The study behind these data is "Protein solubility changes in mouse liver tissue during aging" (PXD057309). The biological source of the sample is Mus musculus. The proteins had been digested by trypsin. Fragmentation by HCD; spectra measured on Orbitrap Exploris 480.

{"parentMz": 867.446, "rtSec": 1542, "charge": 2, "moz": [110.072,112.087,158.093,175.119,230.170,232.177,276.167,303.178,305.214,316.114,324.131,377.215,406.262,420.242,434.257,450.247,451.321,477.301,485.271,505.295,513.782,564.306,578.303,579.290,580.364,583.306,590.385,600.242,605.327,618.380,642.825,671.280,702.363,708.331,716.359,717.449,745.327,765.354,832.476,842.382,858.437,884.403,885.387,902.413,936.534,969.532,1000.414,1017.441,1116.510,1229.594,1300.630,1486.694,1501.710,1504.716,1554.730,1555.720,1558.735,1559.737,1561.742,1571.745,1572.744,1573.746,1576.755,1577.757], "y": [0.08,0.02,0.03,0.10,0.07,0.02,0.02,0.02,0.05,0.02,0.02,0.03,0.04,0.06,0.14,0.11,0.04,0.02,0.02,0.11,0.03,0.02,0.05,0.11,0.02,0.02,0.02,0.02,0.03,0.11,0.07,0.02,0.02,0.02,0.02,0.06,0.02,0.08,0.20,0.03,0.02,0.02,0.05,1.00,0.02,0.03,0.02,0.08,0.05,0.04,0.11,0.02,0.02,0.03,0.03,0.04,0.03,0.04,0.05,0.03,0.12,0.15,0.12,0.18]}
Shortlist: {"(tmtpro)-EALVDHGEEFAGR": 0.99}
Modified residues: a TMTpro tag on the N-terminus
Chemical formula: C69[13C]7H117N19[15N]2O25
Monoisotopic mass: 1732.8705 Da
Bonds covered: 11 of 12
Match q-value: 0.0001
Precursor neutral mass: 1732.877 Da
Residues the ladder does not order: A11-G12
Matched peaks: 175.119 is y_1 | 303.178 is y_3 | 450.247 is y_4 | 579.290 is y_5 | 708.331 is y_6 | 765.354 is y_7 | 902.413 is y_8 | 1017.441 is y_9 | 1116.510 is y_10 | 1229.594 is y_11 | 1300.630 is y_12 | 434.257 is b_1 | 505.295 is b_2 | 618.380 is b_3 | 717.449 is b_4 | 832.476 is b_5 | 969.532 is b_6 | 485.271 is b_6++ | 513.782 is b_7++ | 578.303 is b_8++ | 642.825 is b_9++ | 716.359 is b_10++ | 158.093 is y_1-NH3 | 884.403 is y_8-H2O | 885.387 is y_8-NH3 | 1000.414 is y_9-NH3 | 406.262 is a_1 | 477.301 is a_2 | 590.385 is a_3 | 858.437 is precursor-H2O++ | 316.114 is int(GEE) | 324.131 is int(HGE) | 110.072 is immonium H | 112.087 is immonium R-NH3 | 305.214 is intact tag